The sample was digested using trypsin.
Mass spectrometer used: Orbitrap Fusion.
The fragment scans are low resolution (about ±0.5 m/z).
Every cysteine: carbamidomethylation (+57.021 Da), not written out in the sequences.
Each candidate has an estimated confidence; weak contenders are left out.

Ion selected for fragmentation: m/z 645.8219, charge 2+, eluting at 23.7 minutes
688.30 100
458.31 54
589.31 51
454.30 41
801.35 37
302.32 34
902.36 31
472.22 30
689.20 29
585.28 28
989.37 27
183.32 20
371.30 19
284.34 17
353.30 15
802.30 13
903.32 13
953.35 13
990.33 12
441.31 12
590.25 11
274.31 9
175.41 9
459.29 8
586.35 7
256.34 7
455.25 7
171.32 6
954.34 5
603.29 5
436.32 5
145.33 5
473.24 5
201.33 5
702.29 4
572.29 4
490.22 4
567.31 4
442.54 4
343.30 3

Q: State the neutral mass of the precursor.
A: Result 1289.629 Da; calc: (m/z − 1.00728) × 2.

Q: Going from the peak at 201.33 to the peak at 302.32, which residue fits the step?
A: The spacing comes out at 100.99. That corresponds to threonine (T), residue mass 101.05.

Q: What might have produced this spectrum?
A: (ac)-SATSTIVMPGER
P(correct): 99%

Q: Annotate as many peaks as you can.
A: {"688.30": "y6", "458.31": "y4", "589.31": "y5", "801.35": "y7", "302.32": "b3", "902.36": "y8", "472.22": "b5-H2O", "689.20": "y6+i", "585.28": "b6-H2O", "989.37": "y9", "183.32": "b2-H2O", "371.30": "b4-H2O", "284.34": "b3-H2O", "802.30": "y7+i", "903.32": "y8+i", "990.33": "y9+i", "441.31": "y4-NH3", "590.25": "y5+i", "274.31": "a3", "175.41": "y1", "459.29": "y4+i", "586.35": "b6-H2O+i", "603.29": "b6", "473.24": "b5-H2O+i", "201.33": "b2", "702.29": "b7", "490.22": "b5", "343.30": "y3-H2O"}

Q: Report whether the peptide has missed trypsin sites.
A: There are none.